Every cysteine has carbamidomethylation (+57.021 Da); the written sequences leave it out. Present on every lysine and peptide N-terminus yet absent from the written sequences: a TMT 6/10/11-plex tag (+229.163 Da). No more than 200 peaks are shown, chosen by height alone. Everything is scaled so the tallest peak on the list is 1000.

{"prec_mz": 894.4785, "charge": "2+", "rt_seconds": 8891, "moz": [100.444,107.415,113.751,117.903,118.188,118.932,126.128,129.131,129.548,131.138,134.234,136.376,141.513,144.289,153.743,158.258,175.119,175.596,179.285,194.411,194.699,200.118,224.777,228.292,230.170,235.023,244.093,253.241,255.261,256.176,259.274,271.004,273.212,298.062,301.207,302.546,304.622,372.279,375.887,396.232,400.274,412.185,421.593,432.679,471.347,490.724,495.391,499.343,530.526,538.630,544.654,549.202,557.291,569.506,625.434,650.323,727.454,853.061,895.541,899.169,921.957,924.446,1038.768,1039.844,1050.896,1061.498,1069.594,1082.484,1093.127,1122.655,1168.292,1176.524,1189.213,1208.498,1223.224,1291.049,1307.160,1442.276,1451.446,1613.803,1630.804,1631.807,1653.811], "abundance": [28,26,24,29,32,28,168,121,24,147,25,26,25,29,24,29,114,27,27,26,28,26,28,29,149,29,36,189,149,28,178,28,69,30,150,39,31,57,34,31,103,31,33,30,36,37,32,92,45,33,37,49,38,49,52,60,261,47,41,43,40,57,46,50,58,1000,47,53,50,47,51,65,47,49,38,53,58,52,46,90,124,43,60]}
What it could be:
- AVVLDPANEFNVDR	99%
Error: +0.4 ppm
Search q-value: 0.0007
Fragment annotation: 175.12 y1 +R, 650.32 y5, 1061.50 y9, 1176.52 y10 +D, 301.21 b1 +A, 400.27 b2 +V, 499.34 b3 +V, 727.45 b5 +LD, 273.21 a1, 372.28 a2, 471.35 a3, 412.19 internal PANE, 230.17 tag ion, 126.13 tag reporter, 129.13 tag reporter, 131.14 tag reporter

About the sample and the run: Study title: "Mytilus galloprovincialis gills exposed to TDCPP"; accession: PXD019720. Species of origin: Mytilus galloprovincialis. Experimental condition: run type: fraction series; material: gills; mixed conditions: control, solvent control (acetone) and TDCPP 10 µg/L at 7 and 28 days; extract: high pH reversed-phase peptide fraction; fraction: fraction 3. Cleavage enzyme: trypsin. Acquisition instrument: LTQ Orbitrap Elite.